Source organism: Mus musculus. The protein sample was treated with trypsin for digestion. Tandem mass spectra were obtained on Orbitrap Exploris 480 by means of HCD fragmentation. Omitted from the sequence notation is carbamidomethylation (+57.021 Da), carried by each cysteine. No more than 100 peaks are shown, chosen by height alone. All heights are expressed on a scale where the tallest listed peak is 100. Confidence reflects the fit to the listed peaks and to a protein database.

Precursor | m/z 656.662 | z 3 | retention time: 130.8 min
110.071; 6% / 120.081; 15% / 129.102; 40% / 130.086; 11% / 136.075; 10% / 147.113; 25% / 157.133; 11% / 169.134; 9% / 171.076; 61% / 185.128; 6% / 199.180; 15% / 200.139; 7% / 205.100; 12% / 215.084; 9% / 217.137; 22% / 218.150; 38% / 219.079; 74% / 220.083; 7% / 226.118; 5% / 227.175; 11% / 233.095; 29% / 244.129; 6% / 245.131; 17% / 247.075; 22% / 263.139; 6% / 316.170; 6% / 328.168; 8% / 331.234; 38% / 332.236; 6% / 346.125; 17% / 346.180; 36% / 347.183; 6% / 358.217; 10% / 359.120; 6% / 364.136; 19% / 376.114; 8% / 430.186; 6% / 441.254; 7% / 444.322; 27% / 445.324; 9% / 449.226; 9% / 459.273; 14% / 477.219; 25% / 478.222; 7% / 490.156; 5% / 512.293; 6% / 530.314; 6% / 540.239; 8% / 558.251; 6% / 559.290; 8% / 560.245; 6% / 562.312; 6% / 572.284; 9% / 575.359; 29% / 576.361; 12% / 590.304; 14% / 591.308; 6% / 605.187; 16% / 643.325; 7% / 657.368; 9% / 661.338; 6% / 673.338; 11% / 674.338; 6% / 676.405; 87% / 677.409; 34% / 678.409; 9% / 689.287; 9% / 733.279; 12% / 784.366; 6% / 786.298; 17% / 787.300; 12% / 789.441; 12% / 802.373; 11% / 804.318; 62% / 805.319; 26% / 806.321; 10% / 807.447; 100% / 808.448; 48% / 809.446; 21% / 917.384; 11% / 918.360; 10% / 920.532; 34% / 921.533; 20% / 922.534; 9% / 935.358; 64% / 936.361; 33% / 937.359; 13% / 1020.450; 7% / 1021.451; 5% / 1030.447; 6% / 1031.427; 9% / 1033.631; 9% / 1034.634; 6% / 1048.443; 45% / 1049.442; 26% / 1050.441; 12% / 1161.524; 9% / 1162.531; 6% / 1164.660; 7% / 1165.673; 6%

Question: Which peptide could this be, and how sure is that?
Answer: DMENDKAMLIMTMLLAK - 99%

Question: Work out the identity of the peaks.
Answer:
- 129.10: y1-H2O+
- 130.09: y1-NH3+
- 147.11: y1+
- 157.13: LA-CO internal
- 185.13: LA internal
- 199.18: LI-CO internal
- 200.14: y2-H2O+
- 205.10: MT-CO internal
- 215.08: MT-H2O internal
- 217.14: ML-CO internal
- 218.15: y2+
- 219.08: a2+
- 220.08: a2+ 13C
- 227.18: LI internal
- 233.10: MT internal
- 244.13: DK internal
- 245.13: ML internal
- 247.08: b2+
- 316.17: AML internal
- 328.17: IMT-H2O internal
- 331.23: y3+
- 332.24: y3+ 13C
- 346.13: MTM-H2O internal
- 346.18: IMT internal
- 347.18: IMT internal 13C
- 358.22: MLI internal
- 359.12: END internal
- 364.14: MTM internal
- 376.11: b3+
- 444.32: y4+
- 445.32: y4+ 13C
- 477.22: IMTM internal
- 478.22: IMTM internal 13C
- 490.16: b4+
- 575.36: y5+
- 576.36: y5+ 13C
- 605.19: b5+
- 676.41: y6+
- 677.41: y6+ 13C
- 678.41: y6+ 13C2
- 733.28: b6+
- 789.44: y7-H2O+
- 804.32: b7+
- 805.32: b7+ 13C
- 806.32: b7+ 13C2
- 807.45: y7+
- 808.45: y7+ 13C
- 809.45: y7+ 13C2
- 920.53: y8+
- 921.53: y8+ 13C
- 922.53: y8+ 13C2
- 935.36: b8+
- 936.36: b8+ 13C
- 937.36: b8+ 13C2
- 1020.45: a9+
- 1021.45: a9+ 13C
- 1048.44: b9+
- 1049.44: b9+ 13C
- 1050.44: b9+ 13C2
- 1161.52: b10+
- 1162.53: b10+ 13C
- 1164.66: y10+
- 1165.67: y10+ 13C

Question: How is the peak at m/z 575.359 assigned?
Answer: The signal at m/z 575.359 corresponds to y5+, namely the last 5 residues (MLLAK), charge 1+.

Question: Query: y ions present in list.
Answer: y1, y2, y3, y4, y5, y6, y7, y8 and y10.